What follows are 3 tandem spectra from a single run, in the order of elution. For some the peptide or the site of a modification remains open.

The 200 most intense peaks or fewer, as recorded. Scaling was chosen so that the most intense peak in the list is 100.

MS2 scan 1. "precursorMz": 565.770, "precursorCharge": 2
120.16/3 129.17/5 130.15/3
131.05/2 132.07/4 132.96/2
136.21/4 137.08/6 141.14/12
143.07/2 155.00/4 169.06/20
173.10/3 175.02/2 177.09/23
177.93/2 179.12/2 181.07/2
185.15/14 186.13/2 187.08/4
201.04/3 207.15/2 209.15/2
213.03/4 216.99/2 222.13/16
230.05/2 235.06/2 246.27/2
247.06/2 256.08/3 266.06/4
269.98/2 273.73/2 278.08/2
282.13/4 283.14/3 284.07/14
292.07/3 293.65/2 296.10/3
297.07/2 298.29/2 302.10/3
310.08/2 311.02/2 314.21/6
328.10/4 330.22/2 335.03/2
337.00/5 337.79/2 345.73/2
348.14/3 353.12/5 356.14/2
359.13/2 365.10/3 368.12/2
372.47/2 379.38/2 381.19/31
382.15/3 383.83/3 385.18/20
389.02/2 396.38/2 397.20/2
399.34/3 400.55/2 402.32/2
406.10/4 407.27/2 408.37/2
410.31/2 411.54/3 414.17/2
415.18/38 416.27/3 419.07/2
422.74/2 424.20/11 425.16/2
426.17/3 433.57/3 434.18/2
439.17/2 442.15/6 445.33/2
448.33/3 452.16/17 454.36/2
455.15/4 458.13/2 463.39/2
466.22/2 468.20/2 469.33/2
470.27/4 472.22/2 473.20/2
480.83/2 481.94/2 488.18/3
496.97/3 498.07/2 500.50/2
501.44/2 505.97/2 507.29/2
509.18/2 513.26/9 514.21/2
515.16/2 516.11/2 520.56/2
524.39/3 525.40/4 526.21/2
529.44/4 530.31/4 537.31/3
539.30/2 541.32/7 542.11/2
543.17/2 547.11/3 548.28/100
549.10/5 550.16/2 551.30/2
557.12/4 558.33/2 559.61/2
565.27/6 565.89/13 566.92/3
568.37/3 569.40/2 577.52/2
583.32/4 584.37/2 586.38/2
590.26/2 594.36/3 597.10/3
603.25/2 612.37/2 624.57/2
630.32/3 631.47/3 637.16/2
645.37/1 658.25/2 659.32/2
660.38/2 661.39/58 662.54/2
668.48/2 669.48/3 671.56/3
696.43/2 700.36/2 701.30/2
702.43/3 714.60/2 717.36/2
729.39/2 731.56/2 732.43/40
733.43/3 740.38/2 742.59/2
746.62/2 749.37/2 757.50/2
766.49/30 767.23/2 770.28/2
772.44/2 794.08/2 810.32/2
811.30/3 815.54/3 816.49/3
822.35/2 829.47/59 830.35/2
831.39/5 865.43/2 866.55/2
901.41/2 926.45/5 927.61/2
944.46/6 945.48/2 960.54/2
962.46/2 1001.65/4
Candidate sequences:
1. EGDPAIYAER(+10) (confident)
Modifications: a heavy SILAC label on R10
Theoretical neutral mass: 1129.5279 Da
Matched intensity: 47%
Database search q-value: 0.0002
Protein match: Testin (TES, Q9UGI8)
Fragment matches: b2-H2O 169.06, y1 185.15, b2 187.08, b3-H2O 284.07, b3 302.10, y2 314.21, b4-H2O 381.19, b4-H2O isotope 382.15, y3 385.18, y7(2+) 415.18, b5-H2O 452.16, b5 470.27, y4 548.28, y4 isotope 549.10, b6 583.32, y5 661.39, y5 isotope 662.54, y6 732.43, y6 isotope 733.43, y7 829.47, y7 isotope 830.35, y8-H2O 926.45, y8-H2O isotope 927.61, y8 944.46, y8 isotope 945.48

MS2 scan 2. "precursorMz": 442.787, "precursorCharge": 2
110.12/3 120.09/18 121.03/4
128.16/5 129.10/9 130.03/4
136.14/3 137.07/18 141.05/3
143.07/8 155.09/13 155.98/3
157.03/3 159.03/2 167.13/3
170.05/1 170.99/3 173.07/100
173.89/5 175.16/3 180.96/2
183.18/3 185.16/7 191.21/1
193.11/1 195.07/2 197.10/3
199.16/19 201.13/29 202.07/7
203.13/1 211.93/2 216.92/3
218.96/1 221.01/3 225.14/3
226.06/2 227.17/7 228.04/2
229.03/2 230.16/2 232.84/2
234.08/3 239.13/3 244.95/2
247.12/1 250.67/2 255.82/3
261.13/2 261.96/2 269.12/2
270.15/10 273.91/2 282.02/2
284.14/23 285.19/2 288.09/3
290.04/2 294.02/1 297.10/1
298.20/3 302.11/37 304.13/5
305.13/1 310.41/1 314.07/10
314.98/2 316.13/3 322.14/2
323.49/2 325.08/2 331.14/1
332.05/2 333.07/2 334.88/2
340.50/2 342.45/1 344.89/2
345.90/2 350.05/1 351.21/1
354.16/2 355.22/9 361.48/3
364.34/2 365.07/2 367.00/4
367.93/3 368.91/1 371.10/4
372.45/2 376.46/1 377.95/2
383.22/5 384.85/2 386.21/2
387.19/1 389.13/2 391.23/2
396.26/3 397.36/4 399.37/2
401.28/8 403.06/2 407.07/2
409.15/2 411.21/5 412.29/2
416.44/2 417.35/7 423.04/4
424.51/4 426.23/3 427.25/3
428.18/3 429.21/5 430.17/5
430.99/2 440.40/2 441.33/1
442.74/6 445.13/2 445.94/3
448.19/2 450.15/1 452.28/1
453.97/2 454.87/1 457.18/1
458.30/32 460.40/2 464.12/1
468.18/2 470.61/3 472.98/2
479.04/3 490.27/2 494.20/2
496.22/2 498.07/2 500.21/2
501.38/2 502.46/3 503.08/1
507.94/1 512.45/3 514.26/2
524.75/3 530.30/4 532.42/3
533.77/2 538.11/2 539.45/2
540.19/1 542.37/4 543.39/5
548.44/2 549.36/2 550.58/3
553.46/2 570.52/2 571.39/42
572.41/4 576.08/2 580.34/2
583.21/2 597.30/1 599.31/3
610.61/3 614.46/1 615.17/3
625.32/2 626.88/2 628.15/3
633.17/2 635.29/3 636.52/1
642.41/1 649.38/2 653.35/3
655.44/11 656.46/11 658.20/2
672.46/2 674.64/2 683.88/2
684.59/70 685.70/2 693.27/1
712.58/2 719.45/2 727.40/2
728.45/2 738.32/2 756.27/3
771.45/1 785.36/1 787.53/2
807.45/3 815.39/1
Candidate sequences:
1. SLLIGVFK(+8) (confident)
Modifications: a heavy SILAC label on K8
Theoretical neutral mass: 883.5622 Da
Matched intensity: 44%
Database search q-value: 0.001
Fragment matches: imm(F) 120.09, y1-H2O 137.07, y1 155.09, a2 173.07, b2 201.13, y2-H2O 284.14, y2 302.11, b3 314.07, y3 401.28, y4 458.30, y5 571.39, y5 isotope 572.41, y6 684.59, y6 isotope 685.70

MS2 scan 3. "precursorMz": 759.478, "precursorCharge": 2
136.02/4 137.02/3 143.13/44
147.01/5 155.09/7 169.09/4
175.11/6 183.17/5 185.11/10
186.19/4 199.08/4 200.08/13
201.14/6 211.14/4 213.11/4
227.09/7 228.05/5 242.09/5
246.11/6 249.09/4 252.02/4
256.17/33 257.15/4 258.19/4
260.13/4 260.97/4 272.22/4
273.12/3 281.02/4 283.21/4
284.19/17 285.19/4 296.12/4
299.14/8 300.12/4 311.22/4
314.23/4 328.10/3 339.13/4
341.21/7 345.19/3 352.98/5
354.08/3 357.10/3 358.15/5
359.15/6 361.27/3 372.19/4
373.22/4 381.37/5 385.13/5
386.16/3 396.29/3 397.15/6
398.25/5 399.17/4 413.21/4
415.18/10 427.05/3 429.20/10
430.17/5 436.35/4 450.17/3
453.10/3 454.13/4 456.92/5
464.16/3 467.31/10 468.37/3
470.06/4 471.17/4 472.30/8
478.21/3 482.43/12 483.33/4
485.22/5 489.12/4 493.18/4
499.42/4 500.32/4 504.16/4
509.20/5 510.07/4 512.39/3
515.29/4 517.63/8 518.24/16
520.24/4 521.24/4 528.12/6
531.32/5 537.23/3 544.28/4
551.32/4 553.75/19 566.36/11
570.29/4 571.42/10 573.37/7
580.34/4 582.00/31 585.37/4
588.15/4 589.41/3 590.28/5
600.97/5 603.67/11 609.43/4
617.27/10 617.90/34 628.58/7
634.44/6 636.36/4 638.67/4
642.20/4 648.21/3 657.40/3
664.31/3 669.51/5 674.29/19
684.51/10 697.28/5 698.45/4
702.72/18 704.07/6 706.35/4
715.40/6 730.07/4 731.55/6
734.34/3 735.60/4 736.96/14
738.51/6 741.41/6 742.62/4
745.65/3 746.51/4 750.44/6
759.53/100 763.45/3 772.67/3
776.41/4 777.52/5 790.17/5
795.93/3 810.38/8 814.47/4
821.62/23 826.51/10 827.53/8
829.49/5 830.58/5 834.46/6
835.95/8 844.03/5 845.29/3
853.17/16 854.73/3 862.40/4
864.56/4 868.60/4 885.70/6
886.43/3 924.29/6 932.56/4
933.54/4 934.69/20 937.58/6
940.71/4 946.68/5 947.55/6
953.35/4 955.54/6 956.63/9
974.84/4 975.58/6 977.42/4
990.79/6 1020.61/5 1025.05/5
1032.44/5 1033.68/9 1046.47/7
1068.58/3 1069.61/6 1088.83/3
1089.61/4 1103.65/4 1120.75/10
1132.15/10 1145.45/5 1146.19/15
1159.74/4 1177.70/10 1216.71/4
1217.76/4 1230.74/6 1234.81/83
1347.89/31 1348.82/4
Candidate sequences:
1. (cam)-ILGGSVLHLVLALR (leaning)
Fragment matches: a1 143.13, y1 175.11, a2 256.17, b2 284.19, b3 341.21, b5-H2O 467.31, b5-H2O isotope 468.37, y4 472.30, b5 485.22, y9(2+) 517.63, b6-H2O 566.36, y5 571.42, y12(2+) 617.90, y6 684.51, y7 821.62, b8 834.46, y8 934.69, b9 947.55, y9 1033.68, y10 1120.75, y11 1177.70, b12 1230.74, y12 1234.81, y13 1347.89, y13 isotope 1348.82

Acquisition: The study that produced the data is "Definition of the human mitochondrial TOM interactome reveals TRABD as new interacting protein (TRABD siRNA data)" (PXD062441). The sample comes from Homo sapiens. The study maps the human mitochondrial TOM complex interactome and identifies TRABD as a new interactor. In this dataset, HEK293 cells were treated with TRABD siRNA or non-targeting siRNA, SILAC labelled, and lysates were mixed to measure the effect of TRABD knockdown on the cellular proteome, in four biological replicates with a label switch. Conditions of this sample: strain: HEK293 Flp-In T-REx; material: whole cell lysate; medium: SILAC DMEM high glucose with 10% dialyzed FBS; time: 72 h after siRNA transfection; silac mix: TRABD siRNA versus non-targeting siRNA. enzyme=trypsin. The instrument in this experiment was Orbitrap Ascend; ions were fragmented by HCD. Fragment m/z values are accurate only to about 0.5.